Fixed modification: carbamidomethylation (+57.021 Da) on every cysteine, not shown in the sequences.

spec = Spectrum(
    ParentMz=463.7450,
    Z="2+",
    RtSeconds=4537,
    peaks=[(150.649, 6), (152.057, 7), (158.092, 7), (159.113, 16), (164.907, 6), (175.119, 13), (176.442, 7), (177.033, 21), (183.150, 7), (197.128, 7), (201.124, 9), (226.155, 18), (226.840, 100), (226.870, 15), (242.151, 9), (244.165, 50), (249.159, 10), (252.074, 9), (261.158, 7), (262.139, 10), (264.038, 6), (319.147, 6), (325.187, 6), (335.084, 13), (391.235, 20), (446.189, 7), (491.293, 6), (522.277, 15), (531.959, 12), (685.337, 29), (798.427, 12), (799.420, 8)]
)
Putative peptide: GALYMFPK (high, 99%)
Calculated mass: 925.4732 Da; Intensity explained: 32%; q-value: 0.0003; Residues the ladder does not order: G1-A2, P7-K8
Identified fragments: y2 244.17, y5 685.34, y3 391.24, y2-18 226.16, y4 522.28, y6 798.43, b3 242.15

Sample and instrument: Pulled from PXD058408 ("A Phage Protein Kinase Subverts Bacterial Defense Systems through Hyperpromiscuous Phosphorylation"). The sample is from Escherichia coli. Conditions of this sample: material: cells. Enzymatic digestion was performed using trypsin. The method of fragmentation was HCD.